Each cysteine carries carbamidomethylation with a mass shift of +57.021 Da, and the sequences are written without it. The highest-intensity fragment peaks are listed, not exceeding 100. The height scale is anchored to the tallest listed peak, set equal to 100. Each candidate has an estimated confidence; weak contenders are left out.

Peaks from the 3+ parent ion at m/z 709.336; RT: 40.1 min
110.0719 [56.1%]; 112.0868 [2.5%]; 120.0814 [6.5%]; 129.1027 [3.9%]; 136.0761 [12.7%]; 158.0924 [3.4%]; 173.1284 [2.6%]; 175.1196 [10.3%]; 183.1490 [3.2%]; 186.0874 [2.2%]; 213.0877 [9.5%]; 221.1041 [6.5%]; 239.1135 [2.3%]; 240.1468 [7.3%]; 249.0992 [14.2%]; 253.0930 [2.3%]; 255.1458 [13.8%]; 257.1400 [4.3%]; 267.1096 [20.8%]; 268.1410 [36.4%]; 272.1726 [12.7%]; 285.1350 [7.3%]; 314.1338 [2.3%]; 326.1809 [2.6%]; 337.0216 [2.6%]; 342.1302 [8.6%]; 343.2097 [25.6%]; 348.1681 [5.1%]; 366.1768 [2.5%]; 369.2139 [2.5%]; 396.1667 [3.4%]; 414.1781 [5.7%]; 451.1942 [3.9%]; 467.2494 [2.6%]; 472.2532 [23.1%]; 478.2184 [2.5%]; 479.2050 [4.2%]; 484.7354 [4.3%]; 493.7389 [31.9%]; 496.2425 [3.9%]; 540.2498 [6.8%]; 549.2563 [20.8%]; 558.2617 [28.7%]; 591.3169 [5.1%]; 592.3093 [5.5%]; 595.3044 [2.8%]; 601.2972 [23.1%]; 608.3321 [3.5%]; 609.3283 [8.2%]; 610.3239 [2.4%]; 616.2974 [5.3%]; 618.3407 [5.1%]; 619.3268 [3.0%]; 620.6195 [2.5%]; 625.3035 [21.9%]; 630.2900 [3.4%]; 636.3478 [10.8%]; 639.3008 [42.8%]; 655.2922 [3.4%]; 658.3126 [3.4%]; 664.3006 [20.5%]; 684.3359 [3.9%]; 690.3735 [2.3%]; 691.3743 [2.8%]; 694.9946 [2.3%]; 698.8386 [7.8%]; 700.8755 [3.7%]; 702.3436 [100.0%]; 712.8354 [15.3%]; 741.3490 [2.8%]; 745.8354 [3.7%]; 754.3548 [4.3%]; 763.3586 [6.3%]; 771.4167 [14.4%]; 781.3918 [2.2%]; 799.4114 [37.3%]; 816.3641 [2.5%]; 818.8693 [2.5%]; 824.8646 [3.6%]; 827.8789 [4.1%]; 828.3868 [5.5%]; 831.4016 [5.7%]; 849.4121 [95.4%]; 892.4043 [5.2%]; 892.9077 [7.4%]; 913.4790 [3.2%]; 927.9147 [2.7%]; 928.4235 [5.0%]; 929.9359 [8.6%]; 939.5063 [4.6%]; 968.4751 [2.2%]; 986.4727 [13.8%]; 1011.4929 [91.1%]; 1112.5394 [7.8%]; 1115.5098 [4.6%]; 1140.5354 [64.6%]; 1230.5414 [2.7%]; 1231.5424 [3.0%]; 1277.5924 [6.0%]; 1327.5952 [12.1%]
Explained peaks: y1+ +R 175.12 | y2+ +P 272.17 | y3+ +A 343.21 | y4+ +E 472.25 | y5+ +E 601.30 | y6+ +T 702.34 | y7+ +F 849.41 | y8+ +H 986.47 | y8++ 493.74 | y9+ +E 1115.51 | y9++ 558.26 | y10+ +D 1230.54 | y11+ +P 1327.60 | y11++ 664.30 | y12++ +Y 745.84 | y14++ +GT 824.86 | y16++ +PL 929.94 | b2+ +[Gln->pyro-Glu]-QR 268.14 | b6+ 636.35 | b7+ +Y 799.41 | b9+ +PD 1011.49 | b10+ +E 1140.54 | b11+ +H 1277.59 | b11++ 639.30 | b12++ +F 712.84 | b13++ +T 763.36 | b14++ +E 827.88 | b15++ +E 892.40 | b16++ +A 927.91 | y1-NH3+ 158.09 | y2-NH3+ 255.15 | y3-NH3+ 326.18 | y6-H2O+ 684.34 | y7-H2O+ 831.40 | y8-H2O++ 484.74 | y9-H2O++ 549.26 | y11-H2O++ 655.29 | b3-NH3+ 348.17 | b6-H2O+ 618.34 | b6-NH3+ 619.33 | b11-H2O++ 630.29 | b13-H2O++ 754.35 | b14-H2O++ 818.87 | a2+ 240.15 | a7+ 771.42 | a10+ 1112.54 | int(PD) 213.09 | int(EH-CO) 239.11 | int(EH-H2O) 249.10 | int(HF-CO) 257.14 | int(EH) 267.11 | int(HF) 285.14 | int(PDE) 342.13 | int(PLGT) 369.21 | int(EHF-H2O) 396.17 | int(EHF) 414.18 | H immonium 110.07 | R-NH3 immonium 112.09 | F immonium 120.08 | Y immonium 136.08 | b14++ iso1 828.39 | b15++ iso1 892.91 | b16++ iso1 928.42 | y10+ iso1 1231.54
Suggested sequence: [Gln->pyro-Glu]-QRPLGTYPDEHFTEEAPR
Probability: 99%
Other possibilities: -
Modifications: cyclisation to pyroglutamate on the N-terminus
Intensity explained: 87%
Observed mass: 2124.986 Da

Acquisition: The sample was sourced from Homo sapiens. MS2 fragmentation method: HCD.